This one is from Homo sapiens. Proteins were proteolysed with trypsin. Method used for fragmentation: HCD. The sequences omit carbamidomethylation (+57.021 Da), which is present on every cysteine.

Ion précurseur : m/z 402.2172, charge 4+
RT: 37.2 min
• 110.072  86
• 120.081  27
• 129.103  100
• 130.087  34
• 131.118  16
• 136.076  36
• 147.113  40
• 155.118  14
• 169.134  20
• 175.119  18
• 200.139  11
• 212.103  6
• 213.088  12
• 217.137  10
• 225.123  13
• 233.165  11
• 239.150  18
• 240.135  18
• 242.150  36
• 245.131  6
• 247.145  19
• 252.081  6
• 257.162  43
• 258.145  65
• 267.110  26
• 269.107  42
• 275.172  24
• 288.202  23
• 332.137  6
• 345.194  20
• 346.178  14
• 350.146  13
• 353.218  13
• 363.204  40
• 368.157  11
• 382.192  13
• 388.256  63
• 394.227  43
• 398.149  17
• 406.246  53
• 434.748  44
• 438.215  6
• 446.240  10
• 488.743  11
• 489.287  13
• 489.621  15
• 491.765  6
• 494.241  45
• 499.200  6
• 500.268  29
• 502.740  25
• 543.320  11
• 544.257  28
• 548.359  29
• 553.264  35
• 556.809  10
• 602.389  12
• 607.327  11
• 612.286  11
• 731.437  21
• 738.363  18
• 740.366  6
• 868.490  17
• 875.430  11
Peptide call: KAYMLMHETILQK (0.99)
PTMs: none; Chemical formula: C72H120N18O19S2; Bonds covered: 11 of 12; Source protein: Probable E3 ubiquitin-protein ligase HERC6 (HERC6, Q8IVU3); Protein positions: 650-662; Organism: Homo sapiens; Measured neutral mass: 1604.840 Da; Order not shown by the fragments: K1-A2
Matched peaks: imm(H) (110.07); y_1-H2O (129.10); y_1-NH3 (130.09); imm(Y) (136.08); y_1 (147.11); b_2 (200.14); internal ML-CO (217.14); internal LQ (242.15); internal ML (245.13); y_2-H2O (257.16); y_2-NH3 (258.15); internal HE (267.11); internal MH (269.11); y_2 (275.17); b_3-H2O (345.19); b_3-NH3 (346.18); internal HET-H2O (350.15); b_3 (363.20); internal HET (368.16); internal LMH (382.19); y_3 (388.26); internal MHE (398.15); y_7(2+) (434.75); b_7(2+) (438.22); b_4 (494.24); internal MHET (499.20); y_8(2+) (500.27); b_8(2+) (502.74); b_9-H2O(2+) (544.26); b_9(2+) (553.26); y_9(2+) (556.81); y_5 (602.39); b_5 (607.33); y_6 (731.44); b_6 (738.36); y_7 (868.49); b_7 (875.43)